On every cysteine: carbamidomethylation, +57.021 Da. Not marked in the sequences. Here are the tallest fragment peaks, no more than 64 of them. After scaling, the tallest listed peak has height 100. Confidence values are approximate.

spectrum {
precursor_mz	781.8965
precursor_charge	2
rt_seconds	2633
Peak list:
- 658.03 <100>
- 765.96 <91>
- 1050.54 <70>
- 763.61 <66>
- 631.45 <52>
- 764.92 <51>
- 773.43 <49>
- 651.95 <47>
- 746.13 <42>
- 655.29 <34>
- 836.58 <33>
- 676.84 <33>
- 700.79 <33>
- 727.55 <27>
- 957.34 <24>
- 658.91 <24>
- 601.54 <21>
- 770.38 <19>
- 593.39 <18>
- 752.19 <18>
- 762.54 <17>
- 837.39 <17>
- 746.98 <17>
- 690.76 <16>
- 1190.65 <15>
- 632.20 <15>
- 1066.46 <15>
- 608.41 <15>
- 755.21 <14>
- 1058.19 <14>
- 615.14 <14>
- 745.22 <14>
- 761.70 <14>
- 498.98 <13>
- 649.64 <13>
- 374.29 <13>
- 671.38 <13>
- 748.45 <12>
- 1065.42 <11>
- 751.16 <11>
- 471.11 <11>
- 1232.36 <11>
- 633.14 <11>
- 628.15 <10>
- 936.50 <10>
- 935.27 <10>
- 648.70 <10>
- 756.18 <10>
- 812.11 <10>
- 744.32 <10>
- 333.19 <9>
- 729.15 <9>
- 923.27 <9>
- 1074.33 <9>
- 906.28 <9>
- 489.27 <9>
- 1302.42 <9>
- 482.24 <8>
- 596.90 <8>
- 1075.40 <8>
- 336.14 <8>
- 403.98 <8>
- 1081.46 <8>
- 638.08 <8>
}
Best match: FITHEVAFEDINK
P(correct): 0.99
Modified residues: none
Calculated mass: 1561.7777 Da
Intensity explained: 13%
Bond coverage: 3 of 12
Neutral mass: 1561.778 Da
Order not shown by the fragments: F1-V6, A7-E9, I11-K13
Fragment matches: [(374.29, "y3+"), (489.27, "y4+"), (601.54, "y10++ or y5-NH3+"), (651.95, "y11++ or b11++"), (727.55, "b6+"), (748.45, "y6-NH3+"), (836.58, "y7+"), (837.39, "y7+ isotope")]

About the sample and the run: Proteolysis was carried out with trypsin. Fragmentation mode: CID. Expect fragment mass errors of up to 0.5 m/z.